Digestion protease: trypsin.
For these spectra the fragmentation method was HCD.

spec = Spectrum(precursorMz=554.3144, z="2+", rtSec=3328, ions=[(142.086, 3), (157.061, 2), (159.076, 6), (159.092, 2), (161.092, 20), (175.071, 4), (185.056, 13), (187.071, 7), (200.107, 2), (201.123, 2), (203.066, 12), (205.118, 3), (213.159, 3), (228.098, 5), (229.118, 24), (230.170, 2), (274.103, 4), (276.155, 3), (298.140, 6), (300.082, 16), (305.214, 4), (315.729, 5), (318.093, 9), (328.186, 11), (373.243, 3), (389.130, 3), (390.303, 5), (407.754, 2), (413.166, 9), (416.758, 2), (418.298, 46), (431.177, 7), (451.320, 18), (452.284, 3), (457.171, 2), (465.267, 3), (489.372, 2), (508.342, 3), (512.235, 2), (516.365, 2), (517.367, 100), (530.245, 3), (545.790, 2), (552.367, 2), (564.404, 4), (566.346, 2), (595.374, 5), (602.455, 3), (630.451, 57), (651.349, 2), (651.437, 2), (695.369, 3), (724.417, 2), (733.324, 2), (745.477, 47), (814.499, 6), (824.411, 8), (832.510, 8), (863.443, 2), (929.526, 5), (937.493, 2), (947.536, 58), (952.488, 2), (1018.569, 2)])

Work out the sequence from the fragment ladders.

The precursor is at m/z 554.3144, its charge is 2+, and its neutral mass is 1106.614 Da.

b series, read from the N-terminus, beginning at a proton (1.007):
b1 418.298: +417.291 = L/I with the terminal +304.21
b2 517.367: +99.069 = V
b3 630.451: +113.084 = L/I
b4 745.477: +115.026 = D
b5 832.510: +87.033 = S
b6 947.536: +115.026 = D
b7 1018.569: +71.033 = A
MH+ less water exceeds the last b ion by 71.04, corresponding to A

Matched peptide: (tmtpro)-IVLDSDAA. Calculated mass: 1106.614 Da. The masses do not tell L from I, so that choice is not read from the ladders.

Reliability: very high
Fragment annotation: internal-DA-CO at 159.076, y2 at 161.092, internal-DS-CO at 175.071, internal-DS-H2O at 185.056, internal-DA at 187.071, internal-LD-CO at 201.123, internal-DS at 203.066, internal-VL at 213.159, internal-LD at 229.118, internal-SDA at 274.103, internal-DSD-H2O at 300.082, cleaved tag at 305.214, internal-DSD at 318.093, internal-VLD at 328.186, internal-DSDA at 389.130, a1 at 390.303, b1 at 418.298, internal-LDSD at 431.177, a2 at 489.372, b2 at 517.367, a3 at 602.455, b3 at 630.451, b4 at 745.477, b5-H2O at 814.499, b5 at 832.510, b6-H2O at 929.526, b6 at 947.536, b7 at 1018.569